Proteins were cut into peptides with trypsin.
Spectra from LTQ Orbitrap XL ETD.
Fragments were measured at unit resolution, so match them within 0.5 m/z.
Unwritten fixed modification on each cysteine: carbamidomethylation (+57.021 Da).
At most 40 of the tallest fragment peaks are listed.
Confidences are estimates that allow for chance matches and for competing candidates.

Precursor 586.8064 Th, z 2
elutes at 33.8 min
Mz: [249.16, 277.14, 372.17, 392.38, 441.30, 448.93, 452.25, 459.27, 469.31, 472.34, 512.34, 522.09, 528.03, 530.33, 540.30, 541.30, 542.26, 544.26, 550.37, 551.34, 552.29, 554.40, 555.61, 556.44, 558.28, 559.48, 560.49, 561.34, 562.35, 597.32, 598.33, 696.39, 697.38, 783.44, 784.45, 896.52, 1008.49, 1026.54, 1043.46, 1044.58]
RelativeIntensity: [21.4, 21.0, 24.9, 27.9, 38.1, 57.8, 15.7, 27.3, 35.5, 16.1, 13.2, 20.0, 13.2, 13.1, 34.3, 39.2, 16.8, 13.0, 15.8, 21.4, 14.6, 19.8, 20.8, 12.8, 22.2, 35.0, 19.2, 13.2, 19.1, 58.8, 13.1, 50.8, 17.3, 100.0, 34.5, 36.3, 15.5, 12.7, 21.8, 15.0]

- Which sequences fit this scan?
  EFLSVQNAHK
Estimated probability: 0.99
Lower-ranked matches: none found

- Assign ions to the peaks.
  249.16 a2 | 277.14 b2 | 372.17 b3-H2O | 392.38 y7(2+) | 448.93 y8(2+) | 452.25 y4-NH3 | 459.27 b4-H2O | 469.31 y4 | 558.28 b5-H2O | 597.32 y5 | 598.33 y5 isotope | 696.39 y6 | 697.38 y6 isotope | 783.44 y7 | 784.45 y7 isotope | 896.52 y8 | 1008.49 b9-H2O | 1026.54 b9 | 1043.46 y9 | 1044.58 y9 isotope